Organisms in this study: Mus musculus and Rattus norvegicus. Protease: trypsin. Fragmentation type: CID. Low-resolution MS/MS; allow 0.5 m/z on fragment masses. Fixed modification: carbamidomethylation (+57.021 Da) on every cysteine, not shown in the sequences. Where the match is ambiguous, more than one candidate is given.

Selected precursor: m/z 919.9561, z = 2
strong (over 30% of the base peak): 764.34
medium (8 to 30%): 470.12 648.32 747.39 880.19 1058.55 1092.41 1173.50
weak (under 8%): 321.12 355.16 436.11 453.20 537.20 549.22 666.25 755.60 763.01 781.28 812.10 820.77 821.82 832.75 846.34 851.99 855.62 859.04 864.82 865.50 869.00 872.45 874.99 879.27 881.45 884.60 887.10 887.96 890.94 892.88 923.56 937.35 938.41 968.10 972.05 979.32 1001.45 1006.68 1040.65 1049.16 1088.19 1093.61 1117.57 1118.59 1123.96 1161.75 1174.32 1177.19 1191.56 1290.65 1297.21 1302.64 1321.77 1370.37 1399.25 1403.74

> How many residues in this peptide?
It contains 17 residues.

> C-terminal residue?
That is lysine (K).

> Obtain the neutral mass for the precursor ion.
It comes to 1837.898 Da, via (m/z − 1.00728) × 2.

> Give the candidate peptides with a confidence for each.
* (pyro)-QSLPQEDPDVVVIDSSK	high

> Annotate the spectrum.
321.12 [y3], 436.11 [y4], 549.22 [y5], 648.32 [y6], 666.25 [b6], 747.39 [y7], 764.34 [y14++ or b7-NH3], 781.28 [b7], 1058.55 [y10], 1092.41 [b10], 1173.50 [y11 or b11-H2O], 1191.56 [b11], 1290.65 [b12], 1302.64 [y12], 1403.74 [b13]

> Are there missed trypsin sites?
None.

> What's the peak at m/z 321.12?
The identity of the m/z 321.12 peak is y3: the last 3 residues (SSK), charge 1+.

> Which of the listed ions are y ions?
y3, y4, y5, y6, y7, y10 and y12.

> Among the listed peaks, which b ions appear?
b6, b7, b10, b11, b12 and b13.